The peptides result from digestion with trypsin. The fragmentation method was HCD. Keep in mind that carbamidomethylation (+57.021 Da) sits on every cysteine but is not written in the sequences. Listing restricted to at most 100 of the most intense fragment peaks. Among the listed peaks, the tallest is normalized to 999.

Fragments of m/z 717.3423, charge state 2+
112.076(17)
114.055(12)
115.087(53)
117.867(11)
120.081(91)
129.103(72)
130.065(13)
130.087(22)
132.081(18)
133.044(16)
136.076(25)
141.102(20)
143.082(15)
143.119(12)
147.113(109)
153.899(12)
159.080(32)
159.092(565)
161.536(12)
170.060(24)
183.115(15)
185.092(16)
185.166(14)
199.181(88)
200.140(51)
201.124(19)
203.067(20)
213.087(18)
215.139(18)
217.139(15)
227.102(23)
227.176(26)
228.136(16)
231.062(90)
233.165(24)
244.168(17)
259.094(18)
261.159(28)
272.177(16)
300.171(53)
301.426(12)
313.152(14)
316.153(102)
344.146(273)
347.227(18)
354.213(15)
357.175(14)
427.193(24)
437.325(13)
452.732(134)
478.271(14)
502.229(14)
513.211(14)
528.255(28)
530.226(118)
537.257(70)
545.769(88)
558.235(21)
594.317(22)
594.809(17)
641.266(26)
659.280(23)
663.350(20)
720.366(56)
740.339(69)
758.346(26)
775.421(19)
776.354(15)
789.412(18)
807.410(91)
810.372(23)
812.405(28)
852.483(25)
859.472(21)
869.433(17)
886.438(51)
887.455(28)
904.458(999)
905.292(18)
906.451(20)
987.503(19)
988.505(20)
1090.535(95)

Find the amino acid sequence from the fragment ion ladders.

The precursor is at m/z 717.3423, its charge is 2+, and its neutral mass is 1432.670 Da.

y ladder, starting at 19.018 for water plus a proton, read from the C-terminus:
y1 147.113: +128.095 = K
y3 347.227: +200.114 = perhaps L/I + S, or T + V (order unknown)
y4 478.271: +131.044 = M
y6 663.350: +185.079 = perhaps A + N, or G + Q (order unknown)
y7 720.366: +57.016 = G
y8 807.410: +87.044 = S
y9 904.458: +97.048 = P
y10 1090.535: +186.077 = W
Difference between MH+ and the last y ion: 343.14 = a gap of unknown composition

Starting from a proton (1.007), the b series reads from the N-terminus:
b2 231.062: +230.055 = possibly D + D
b3 344.146: +113.084 = L/I
b4 530.226: +186.080 = W

Partial sequence: {230.055}LWPSG{185.079}M{200.114}K. L is written for L/I.

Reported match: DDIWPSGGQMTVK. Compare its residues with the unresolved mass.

230.055 = DD (calculated 230.054)
185.079 = GQ (calculated 185.080)
200.114 = TV (calculated 200.116)
The peptide's calculated mass is 1432.666 Da.

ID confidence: 0.99
Labelled peaks: y1-H2O = 129.103; y1-NH3 = 130.087; y1 = 147.113; imm W = 159.092; int. TV-H2O = 183.115; int. PS = 185.092; int. TV = 201.124; a2 = 203.067; b2 = 231.062; int. IW-CO = 272.177; int. IW = 300.171; a3 = 316.153; b3 = 344.146; y3 = 347.227; int. PSGGQ = 427.193; y9^2 = 452.732; y4 = 478.271; a4 = 502.229; b4 = 530.226; y10-NH3^2 = 537.257; y10^2 = 545.769; int. PSGGQM = 558.235; y6 = 663.350; y7 = 720.366; y8 = 807.410; y9-H2O = 886.438; y9 = 904.458; y10 = 1090.535